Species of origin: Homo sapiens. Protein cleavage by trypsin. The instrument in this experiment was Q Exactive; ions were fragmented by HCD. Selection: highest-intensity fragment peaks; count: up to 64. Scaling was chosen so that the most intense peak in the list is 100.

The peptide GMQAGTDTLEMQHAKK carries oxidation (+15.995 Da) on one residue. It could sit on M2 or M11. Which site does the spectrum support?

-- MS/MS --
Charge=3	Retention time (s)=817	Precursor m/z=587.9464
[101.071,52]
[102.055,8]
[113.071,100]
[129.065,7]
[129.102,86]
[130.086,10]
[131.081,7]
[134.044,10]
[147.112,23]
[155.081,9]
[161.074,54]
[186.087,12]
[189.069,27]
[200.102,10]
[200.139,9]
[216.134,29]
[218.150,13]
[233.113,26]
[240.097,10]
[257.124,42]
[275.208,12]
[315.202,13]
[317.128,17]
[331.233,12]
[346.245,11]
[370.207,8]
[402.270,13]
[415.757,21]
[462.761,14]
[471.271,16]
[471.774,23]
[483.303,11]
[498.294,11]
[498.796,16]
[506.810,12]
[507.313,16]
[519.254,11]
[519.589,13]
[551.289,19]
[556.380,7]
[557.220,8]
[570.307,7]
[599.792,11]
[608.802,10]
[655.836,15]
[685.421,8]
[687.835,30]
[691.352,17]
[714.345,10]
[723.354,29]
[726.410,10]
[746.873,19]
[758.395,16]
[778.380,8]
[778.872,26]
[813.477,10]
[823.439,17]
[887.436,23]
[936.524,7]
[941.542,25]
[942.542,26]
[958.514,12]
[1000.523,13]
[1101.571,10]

So it is M11: GMQAGTDTLEM(ox)QHAKK. ion(s): b2 at 189.069, y12++ at 687.835 and y13++ at 723.354 | fits: M11 | does not fit: M2.

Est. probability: 99%
Matched peaks:
101.071 imm Q
102.055 imm E
129.102 y1-H2O
130.086 y1-NH3
147.112 y1
161.074 a2
189.069 b2
257.124 QAG internal
275.208 y2
317.128 b3
346.245 y3
483.303 y4
551.289 y9++
599.792 y10-H2O++
608.802 y10++
655.836 y12-CH4SO++
687.835 y12++
691.352 y13-CH4SO++
714.345 y13-H2O++
723.354 y13++
758.395 y6
778.380 y14-H2O++
778.872 y14-NH3++
823.439 y7-CH4SO
887.436 y7
936.524 y8-CH4SO
1000.523 y8
1101.571 y9